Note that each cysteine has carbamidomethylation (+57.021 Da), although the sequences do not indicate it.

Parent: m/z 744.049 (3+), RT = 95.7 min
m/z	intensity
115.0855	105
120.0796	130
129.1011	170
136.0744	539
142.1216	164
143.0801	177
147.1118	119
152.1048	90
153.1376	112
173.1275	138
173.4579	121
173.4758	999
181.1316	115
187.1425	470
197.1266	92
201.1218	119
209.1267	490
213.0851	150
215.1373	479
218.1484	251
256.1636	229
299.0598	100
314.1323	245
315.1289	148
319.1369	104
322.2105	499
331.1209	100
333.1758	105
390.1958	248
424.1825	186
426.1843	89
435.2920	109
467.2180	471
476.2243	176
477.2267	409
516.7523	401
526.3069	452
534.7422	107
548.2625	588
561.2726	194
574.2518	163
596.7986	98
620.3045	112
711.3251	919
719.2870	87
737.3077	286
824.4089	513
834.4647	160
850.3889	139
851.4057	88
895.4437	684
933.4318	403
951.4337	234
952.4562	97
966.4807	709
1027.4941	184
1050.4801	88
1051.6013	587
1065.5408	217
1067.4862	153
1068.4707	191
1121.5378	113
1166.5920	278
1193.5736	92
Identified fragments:
| m/z | ion |
|---|---|
| 147.1118 | y_1 +K |
| 218.1484 | y_2 +A |
| 333.1758 | y_3 +D |
| 390.1958 | y_4 +G |
| 477.2267 | y_5 +S |
| 548.2625 | y_6 +A |
| 711.3251 | y_7 +Y |
| 824.4089 | y_8 +L |
| 895.4437 | y_9 +A |
| 966.4807 | y_10 +A |
| 1065.5408 | y_11 +V |
| 1166.5920 | y_12 +T |
| 215.1373 | b_2 +LT |
| 951.4337 | b_8 |
| 129.1011 | y_1-18 |
| 201.1218 | y_2-17 |
| 197.1266 | b_2-18 |
| 933.4318 | b_8-18 |
| 187.1425 | a_2 |
| 115.0855 | int(AA-28) |
| 143.0801 | int(AA) |
| 213.0851 | int(PD) |
| 256.1636 | int(AAL) |
| 314.1323 | int(TPD) |
| 331.1209 | int(ASGD) |
| 424.1825 | int(PYY) |
| 737.3077 | int(PDTPYY) |
| 136.0744 | immonium Y |
Assignment: LTPDTPYYITVAALYASGDAK
Estimated confidence: 99%
Modified residues: none | Molecular formula: C103H156N22O33 | Calculated monoisotopic mass: 2229.1205 Da | Intensity explained: 54% | Bonds covered: 14 of 20 | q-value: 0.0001 | Source protein: Collagen alpha-1(XII) chain (ROHU_008913, A0A498M2L1) | Taxon: Labeo rohita

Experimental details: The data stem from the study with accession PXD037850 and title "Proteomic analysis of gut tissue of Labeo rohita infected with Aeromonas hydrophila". Sample species: Labeo rohita. Sample conditions: material: intestine tissue; treatment: vehicle (PBS injection); time: 48 hours post infection. The enzyme used for digestion was trypsin. For these measurements the instrument was Orbitrap Fusion and fragmentation was done by HCD.